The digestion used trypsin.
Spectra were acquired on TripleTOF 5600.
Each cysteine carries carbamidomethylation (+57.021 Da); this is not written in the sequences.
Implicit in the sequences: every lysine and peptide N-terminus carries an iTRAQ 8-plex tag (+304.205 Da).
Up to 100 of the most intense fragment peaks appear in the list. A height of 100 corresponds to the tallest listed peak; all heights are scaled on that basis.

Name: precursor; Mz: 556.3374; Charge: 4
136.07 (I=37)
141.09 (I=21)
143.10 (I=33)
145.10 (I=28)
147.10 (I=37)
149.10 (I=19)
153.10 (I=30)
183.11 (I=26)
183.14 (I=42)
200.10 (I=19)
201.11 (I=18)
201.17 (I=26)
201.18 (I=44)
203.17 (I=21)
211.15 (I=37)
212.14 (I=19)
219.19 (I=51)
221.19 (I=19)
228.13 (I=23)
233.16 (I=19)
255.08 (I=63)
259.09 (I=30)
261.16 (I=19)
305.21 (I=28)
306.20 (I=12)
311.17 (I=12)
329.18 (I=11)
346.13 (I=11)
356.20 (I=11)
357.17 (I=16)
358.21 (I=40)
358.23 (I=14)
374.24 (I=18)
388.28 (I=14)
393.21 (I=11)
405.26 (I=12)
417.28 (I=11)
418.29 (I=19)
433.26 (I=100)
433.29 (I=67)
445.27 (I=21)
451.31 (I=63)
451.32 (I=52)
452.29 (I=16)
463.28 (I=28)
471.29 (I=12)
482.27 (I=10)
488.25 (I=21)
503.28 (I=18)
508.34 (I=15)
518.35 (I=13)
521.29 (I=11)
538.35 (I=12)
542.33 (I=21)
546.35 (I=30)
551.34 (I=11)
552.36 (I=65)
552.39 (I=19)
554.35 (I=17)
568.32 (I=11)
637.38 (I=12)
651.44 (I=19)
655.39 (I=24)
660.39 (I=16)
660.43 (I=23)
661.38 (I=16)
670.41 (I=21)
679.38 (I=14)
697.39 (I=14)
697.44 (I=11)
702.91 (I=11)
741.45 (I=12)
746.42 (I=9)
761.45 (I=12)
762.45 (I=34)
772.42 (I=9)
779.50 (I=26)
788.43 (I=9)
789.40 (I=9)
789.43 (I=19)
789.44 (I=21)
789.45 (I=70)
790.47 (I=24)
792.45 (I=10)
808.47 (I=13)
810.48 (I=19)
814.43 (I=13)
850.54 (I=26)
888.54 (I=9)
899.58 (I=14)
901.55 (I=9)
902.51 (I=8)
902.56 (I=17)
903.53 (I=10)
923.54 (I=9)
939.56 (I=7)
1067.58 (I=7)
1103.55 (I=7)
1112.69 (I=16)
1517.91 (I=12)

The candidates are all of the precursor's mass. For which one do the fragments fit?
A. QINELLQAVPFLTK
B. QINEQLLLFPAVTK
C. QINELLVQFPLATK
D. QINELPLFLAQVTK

Answer: D, QINELPLFLAQVTK. Count the b and y ions that match: 6 for A, 7 for B, 7 for C and 9 for D.

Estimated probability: 99%
Peak annotations:
- 451.32: y1
- 552.36: y2
- 651.44: y3
- 779.50: y4
- 850.54: y5
- 433.26: b1
- 546.35: b2
- 660.39: b3
- 789.44: b4
- 772.42: b4-NH3
- 741.45: p^3